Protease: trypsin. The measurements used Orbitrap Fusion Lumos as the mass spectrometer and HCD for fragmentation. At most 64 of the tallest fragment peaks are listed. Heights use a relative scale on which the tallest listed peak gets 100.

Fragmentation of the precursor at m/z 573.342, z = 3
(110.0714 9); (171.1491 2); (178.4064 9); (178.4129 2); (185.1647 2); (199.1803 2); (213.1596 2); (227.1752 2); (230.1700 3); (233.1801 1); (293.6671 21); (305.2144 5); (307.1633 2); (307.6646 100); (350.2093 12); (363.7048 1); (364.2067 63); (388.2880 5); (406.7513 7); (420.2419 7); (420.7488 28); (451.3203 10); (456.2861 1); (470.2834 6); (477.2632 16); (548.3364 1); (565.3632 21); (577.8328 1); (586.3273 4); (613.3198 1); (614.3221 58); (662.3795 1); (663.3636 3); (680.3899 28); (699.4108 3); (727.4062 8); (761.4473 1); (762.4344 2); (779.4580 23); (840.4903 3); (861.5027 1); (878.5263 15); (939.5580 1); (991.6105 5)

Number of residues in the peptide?
The peptide is 10 residues long.

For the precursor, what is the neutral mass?
(m/z − 1.00728) × 3 = 1717.004 Da.

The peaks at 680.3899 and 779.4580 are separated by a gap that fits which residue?
Delta = 99.0681; match: valine (V) (residue mass 99.0684).

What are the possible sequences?
(tmtpro)-N(deam)GHIIVVDNK(tmtpro)
ID confidence: 99%

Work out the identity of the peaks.
Imm-H at 110.0714, int. IV-CO at 185.1647, int. II-CO at 199.1803, int. IV at 213.1596, int. II at 227.1752, whole tag at 305.2144, b3 2+ at 307.6646, b4 2+ at 364.2067, b1 at 420.2419, b5 2+ at 420.7488, y1 at 451.3203, b6 2+ at 470.2834, b2 at 477.2632, y2-NH3 at 548.3364, y2 at 565.3632, a3 at 586.3273, b3 at 614.3221, y3-H2O at 662.3795, y3-NH3 at 663.3636, y3 at 680.3899, a4 at 699.4108, b4 at 727.4062, y4-H2O at 761.4473, y4-NH3 at 762.4344, y4 at 779.4580, b5 at 840.4903, y5-NH3 at 861.5027, y5 at 878.5263, b6 at 939.5580, y6 at 991.6105